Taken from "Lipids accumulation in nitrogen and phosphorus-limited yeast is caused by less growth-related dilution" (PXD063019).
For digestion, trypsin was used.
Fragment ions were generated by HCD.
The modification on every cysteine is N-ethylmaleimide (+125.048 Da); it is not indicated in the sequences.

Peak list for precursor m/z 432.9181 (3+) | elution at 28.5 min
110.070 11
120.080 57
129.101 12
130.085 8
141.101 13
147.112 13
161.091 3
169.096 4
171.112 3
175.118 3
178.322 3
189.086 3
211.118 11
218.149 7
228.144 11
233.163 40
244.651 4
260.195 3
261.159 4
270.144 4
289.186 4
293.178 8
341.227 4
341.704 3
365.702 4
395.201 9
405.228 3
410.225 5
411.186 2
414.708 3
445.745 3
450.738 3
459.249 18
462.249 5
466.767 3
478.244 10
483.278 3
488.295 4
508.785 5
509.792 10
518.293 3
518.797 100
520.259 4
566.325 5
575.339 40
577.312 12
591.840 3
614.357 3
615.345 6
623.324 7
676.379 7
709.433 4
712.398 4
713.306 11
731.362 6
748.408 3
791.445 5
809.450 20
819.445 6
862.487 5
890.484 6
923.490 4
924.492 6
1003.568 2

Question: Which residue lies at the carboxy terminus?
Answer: Lysine, i.e. K.

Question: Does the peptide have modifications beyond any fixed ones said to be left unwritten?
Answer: Modifications to report: none.

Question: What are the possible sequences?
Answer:
1. FIARPPPTQAAK, 0.99

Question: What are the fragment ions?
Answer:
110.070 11 ?
120.080 57 imm. F
129.101 12 y1-18
130.085 8 y1-17
141.101 13 ?
147.112 13 y1
161.091 3 ?
169.096 4 ?
171.112 3 ?
175.118 3 ?
178.322 3 ?
189.086 3 ?
211.118 11 ?
218.149 7 y2
228.144 11 int. AR
233.163 40 a2
244.651 4 b4^2
260.195 3 ?
261.159 4 b2
270.144 4 ?
289.186 4 y3
293.178 8 b5^2
341.227 4 int. IAR
341.704 3 b6^2
365.702 4 ?
395.201 9 ?
405.228 3 y8^2
410.225 5 ?
411.186 2 ?
414.708 3 ?
445.745 3 ?
450.738 3 ?
459.249 18 ?
462.249 5 ?
466.767 3 ?
478.244 10 ?
483.278 3 y9^2
488.295 4 b4
508.785 5 ?
509.792 10 y10-18^2
518.293 3 y5
518.797 100 y10^2
520.259 4 ?
566.325 5 ?
575.339 40 y11^2
577.312 12 ?
591.840 3 ?
614.357 3 ?
615.345 6 y6
623.324 7 ?
676.379 7 ?
709.433 4 ?
712.398 4 y7
713.306 11 ?
731.362 6 ?
748.408 3 ?
791.445 5 y8-18
809.450 20 y8
819.445 6 ?
862.487 5 b8-18
890.484 6 ?
923.490 4 ?
924.492 6 ?
1003.568 2 ?

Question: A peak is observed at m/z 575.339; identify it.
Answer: m/z: 575.339 | Ion: y11^2 | Description: the last 11 residues (IARPPPTQAAK), charge 2+